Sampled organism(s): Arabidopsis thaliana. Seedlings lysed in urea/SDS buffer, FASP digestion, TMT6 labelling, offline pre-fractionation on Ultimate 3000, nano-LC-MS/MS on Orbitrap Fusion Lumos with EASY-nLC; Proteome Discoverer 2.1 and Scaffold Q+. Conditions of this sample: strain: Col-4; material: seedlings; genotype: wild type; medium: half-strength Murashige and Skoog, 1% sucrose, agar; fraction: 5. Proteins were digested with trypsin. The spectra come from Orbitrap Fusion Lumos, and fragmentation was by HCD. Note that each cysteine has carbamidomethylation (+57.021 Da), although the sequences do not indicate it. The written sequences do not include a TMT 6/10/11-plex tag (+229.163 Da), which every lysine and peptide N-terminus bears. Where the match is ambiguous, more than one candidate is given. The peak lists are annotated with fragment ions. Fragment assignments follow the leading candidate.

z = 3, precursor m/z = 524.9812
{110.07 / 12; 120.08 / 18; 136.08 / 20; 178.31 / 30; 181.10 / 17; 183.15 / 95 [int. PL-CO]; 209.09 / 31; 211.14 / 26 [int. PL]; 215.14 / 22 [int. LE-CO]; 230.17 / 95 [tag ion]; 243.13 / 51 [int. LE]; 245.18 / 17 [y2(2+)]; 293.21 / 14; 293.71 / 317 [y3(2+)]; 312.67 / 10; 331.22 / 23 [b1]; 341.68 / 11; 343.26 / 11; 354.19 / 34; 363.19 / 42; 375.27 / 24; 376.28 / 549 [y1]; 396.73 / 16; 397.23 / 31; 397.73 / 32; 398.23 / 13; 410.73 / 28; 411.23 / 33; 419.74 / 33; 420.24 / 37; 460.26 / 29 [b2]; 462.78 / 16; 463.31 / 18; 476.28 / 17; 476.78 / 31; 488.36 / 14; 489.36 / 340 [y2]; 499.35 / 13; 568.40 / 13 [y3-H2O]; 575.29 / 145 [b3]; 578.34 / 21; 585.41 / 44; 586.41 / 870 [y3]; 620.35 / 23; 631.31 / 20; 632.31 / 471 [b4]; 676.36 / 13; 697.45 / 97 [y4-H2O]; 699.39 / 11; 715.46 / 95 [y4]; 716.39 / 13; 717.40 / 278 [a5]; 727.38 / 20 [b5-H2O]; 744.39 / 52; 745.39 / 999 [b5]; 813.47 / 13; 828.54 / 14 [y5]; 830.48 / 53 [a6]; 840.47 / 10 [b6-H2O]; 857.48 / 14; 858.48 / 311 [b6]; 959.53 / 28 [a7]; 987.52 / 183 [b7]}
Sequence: TEDGLLEPLK
Match confidence: confident
Runners-up: none
PTMs: only the fixed ones
Theoretical neutral mass: 1571.9176 Da
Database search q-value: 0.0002
Neutral mass: 1571.922 Da